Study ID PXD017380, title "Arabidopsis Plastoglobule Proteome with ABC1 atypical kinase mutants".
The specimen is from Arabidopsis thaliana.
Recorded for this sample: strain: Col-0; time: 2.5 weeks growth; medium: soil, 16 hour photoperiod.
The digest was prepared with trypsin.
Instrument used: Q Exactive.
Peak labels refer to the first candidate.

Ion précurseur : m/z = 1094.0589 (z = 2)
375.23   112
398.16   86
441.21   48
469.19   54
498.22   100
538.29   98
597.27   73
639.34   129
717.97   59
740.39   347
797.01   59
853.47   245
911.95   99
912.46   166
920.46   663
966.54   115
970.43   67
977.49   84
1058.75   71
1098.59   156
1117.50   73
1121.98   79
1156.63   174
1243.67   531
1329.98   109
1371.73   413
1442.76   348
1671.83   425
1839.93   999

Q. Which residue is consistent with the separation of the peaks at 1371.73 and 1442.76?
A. The gap comes to 71.03. The residue that fits is alanine (A), residue mass 71.04.

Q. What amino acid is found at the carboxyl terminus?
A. K, lysine.

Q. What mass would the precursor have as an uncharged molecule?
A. Neutral mass: 2186.103 Da; formula: (m/z − 1.00728) × 2.

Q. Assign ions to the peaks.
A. [(375.23, "y3+"), (538.29, "y4+"), (639.34, "y5+"), (740.39, "y6+"), (853.47, "y7+"), (966.54, "y8+"), (1156.63, "y9+"), (1243.67, "y10+"), (1371.73, "y11+"), (1442.76, "y12+"), (1671.83, "y14+"), (1839.93, "y16+"), (920.46, "y16++"), (911.95, "y16-NH3++"), (597.27, "internal PADNAQ"), (912.46, "y16-NH3++ isotope")]

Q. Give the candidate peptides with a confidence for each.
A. FSLPADNAQSW(+3.99)LLTTYLDK
Estimated confidence: 0.90
Alternative assignments: nothing close